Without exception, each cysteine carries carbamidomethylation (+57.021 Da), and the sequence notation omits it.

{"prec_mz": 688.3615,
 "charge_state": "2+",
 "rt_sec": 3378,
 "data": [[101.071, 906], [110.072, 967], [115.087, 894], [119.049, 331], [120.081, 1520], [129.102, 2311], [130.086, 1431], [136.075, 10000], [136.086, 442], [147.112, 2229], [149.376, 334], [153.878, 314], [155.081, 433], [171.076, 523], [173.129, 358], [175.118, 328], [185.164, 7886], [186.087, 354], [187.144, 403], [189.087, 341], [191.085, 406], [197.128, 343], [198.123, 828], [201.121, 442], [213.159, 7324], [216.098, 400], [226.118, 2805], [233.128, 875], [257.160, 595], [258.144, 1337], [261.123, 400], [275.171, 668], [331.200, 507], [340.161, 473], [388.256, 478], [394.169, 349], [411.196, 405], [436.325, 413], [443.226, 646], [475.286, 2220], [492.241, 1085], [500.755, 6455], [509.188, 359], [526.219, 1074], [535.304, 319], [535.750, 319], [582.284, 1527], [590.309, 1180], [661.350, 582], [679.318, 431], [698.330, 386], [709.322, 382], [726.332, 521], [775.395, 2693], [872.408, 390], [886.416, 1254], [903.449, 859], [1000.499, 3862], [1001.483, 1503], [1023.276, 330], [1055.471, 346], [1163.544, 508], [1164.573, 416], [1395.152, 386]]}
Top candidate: LVYPQNADSLQK (prob. 50%); else IVYPQNADSLQK (prob. 50%)
I/L variants: identical fragment masses.
Assigned peaks (first sequence): Q immonium (101.071); y1-H2O (129.102); y1-NH3 (130.086); Y immonium (136.075); y1 (147.112); SL-CO internal (173.129); a2 (185.164); NA internal (186.087); PQ-CO internal (198.123); SL internal (201.121); b2 (213.159); PQ internal (226.118); YP-CO internal (233.128); y2-H2O (257.160); y2-NH3 (258.144); YP internal (261.123); y2 (275.171); PQN internal (340.161); y3 (388.256); PQNA internal (411.196); y8-H2O(2+) (443.226); y4 (475.286); y9-NH3(2+) (492.241); y9(2+) (500.755); y10(2+) (582.284); y5 (590.309); y6 (661.350); y7 (775.395); y8-NH3 (886.416); y8 (903.449); y9 (1000.499)

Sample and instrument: The sample was digested using trypsin. Tandem mass spectra were obtained on Q Exactive by means of HCD fragmentation.